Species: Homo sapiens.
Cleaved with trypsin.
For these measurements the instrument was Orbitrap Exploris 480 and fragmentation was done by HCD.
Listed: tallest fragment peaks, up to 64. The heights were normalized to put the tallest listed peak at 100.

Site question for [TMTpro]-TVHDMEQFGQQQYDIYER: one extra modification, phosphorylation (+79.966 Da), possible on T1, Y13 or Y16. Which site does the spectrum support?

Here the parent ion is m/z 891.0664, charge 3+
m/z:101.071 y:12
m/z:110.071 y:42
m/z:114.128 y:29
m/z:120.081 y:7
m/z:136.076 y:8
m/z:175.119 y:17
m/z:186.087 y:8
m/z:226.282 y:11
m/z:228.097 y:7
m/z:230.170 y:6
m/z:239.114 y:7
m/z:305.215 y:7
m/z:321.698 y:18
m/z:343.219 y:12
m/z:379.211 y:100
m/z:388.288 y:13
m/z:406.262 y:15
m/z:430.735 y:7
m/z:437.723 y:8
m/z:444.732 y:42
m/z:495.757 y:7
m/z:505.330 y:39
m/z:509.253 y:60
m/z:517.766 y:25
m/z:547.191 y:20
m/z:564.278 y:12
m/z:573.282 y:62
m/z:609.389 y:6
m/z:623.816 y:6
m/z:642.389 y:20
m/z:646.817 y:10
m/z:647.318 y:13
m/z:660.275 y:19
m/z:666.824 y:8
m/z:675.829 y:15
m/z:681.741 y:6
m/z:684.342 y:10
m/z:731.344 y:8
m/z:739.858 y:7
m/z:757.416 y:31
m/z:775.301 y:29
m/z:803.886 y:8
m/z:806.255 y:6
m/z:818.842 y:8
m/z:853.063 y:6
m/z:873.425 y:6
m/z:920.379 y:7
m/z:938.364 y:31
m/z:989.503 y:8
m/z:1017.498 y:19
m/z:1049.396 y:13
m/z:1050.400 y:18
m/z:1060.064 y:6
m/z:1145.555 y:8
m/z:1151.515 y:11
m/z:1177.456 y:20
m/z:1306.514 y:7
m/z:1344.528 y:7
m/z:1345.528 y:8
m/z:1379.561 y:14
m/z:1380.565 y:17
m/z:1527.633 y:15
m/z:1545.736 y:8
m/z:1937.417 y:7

Site = Y16; peptide = [TMTpro]-TVHDMEQFGQQQYDIY[Phospho]ER. Evidence: y3 at 547.191, y4 at 660.275 and y5 at 775.301. Fits Y16. Does not fit Y13. Modification at Y16 explains b4++ at 379.211, b6++ at 509.253 and b7++ at 573.282; modification at T1 does not.

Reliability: 99%
Fragment ions: {"Imm-Q": 101.071, "Imm-H": 110.071, "Imm-F": 120.081, "Imm-Y": 136.076, "y1": 175.119, "internal GQ": 186.087, "cleaved tag": 305.215, "b3++": 321.698, "b4++": 379.211, "b1": 406.262, "b5++": 444.732, "b2": 505.330, "b6++": 509.253, "y3": 547.191, "b7-H2O++": 564.278, "b7++": 573.282, "b3": 642.389, "b8++": 646.817, "b8++ 13C": 647.318, "y4": 660.275, "b4": 757.416, "y5": 775.301, "y12-H2O++": 818.842, "y6": 938.364, "a6": 989.503, "b6": 1017.498, "y7-NH3": 1049.396, "b7": 1145.555, "y8-NH3": 1177.456, "y10": 1379.561, "y10 13C": 1380.565}